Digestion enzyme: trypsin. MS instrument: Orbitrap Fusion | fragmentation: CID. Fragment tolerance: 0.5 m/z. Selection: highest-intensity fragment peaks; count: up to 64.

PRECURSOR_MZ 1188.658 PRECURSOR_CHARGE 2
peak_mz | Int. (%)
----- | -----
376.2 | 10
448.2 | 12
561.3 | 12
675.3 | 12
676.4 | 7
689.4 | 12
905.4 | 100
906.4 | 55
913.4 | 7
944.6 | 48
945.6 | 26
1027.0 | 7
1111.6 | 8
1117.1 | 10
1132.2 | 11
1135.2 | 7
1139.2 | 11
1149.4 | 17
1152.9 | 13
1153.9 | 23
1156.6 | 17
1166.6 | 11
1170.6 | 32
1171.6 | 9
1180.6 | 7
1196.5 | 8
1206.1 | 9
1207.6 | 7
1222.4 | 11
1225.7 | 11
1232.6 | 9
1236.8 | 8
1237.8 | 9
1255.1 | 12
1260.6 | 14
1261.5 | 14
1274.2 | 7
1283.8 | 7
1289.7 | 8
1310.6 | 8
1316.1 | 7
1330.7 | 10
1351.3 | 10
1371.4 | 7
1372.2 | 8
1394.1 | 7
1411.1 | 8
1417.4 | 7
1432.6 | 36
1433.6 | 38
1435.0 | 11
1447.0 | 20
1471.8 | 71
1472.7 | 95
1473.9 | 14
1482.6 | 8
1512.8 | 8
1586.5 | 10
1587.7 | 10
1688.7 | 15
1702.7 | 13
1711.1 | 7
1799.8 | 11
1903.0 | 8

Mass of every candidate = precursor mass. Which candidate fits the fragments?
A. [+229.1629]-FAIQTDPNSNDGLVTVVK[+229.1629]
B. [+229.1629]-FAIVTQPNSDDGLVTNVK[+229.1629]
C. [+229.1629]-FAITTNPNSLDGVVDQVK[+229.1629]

[+229.1629]-FAIQTDPNSNDGLVTVVK[+229.1629], labeled A.

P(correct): 99%
Assigned peaks: 376.2: y1+ | 448.2: b2+ | 561.3: b3+ | 675.3: y4+ | 689.4: b4+ | 905.4: b6+ | 906.4: b6+ M+1 | 944.6: y7+ | 945.6: y7+ M+1 | 1156.6: y9-NH3+ | 1180.6: precursor-NH3++ | 1260.6: y10+ | 1261.5: y10+ M+1 | 1432.6: b11+ | 1433.6: b11+ M+1 | 1471.8: y12+